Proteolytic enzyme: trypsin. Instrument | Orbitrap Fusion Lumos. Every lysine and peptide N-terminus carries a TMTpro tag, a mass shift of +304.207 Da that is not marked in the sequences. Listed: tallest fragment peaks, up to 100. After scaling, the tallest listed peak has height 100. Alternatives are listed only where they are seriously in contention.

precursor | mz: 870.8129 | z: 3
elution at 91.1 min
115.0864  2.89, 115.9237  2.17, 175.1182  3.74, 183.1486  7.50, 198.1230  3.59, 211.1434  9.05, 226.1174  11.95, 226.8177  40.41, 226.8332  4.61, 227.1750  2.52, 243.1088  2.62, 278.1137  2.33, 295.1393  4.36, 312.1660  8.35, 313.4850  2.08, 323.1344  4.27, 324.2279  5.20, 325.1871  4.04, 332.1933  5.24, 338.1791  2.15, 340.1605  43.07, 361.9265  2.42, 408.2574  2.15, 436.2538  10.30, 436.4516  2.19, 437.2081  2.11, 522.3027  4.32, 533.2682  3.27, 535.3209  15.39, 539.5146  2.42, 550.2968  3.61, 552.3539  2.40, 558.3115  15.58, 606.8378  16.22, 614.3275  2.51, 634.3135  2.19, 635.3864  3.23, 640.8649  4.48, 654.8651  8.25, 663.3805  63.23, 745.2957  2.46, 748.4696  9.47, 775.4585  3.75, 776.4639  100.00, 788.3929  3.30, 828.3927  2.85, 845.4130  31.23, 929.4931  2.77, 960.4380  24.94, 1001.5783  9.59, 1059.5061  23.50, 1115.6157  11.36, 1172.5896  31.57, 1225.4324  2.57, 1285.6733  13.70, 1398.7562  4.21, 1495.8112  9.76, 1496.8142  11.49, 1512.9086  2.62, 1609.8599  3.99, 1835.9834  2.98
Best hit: MVQIPQNPLILVDGSSYLYR
Probability: 0.99
Other contenders: nothing close
PTMs: only the fixed ones; Chemical formula: C113[13C]7H193N27[15N]2O33S; Calculated monoisotopic mass: 2609.4212 Da; Intensity explained: 75%; Observed mass: 2609.417 Da
Matched peaks: 175.1182 y1, 183.1486 int. IP-CO, 198.1230 int. PQ-CO, 211.1434 int. IP, 226.1174 int. PQ, 227.1750 int. LI, 243.1088 int. QN, 324.2279 int. PLI, 325.1871 int. NPL, 338.1791 y2, 340.1605 int. PQN, 408.2574 a1, 436.2538 b1, 535.3209 b2, 550.2968 int. PQNPL, 614.3275 y4, 635.3864 a3, 663.3805 b3, 748.4696 a4, 776.4639 b4, 788.3929 y6, 828.3927 y7-NH3, 845.4130 y7, 960.4380 y8, 1001.5783 b6, 1059.5061 y9, 1115.6157 b7, 1172.5896 y10, 1285.6733 y11, 1398.7562 y12, 1495.8112 y13, 1496.8142 y13 iso1, 1609.8599 y14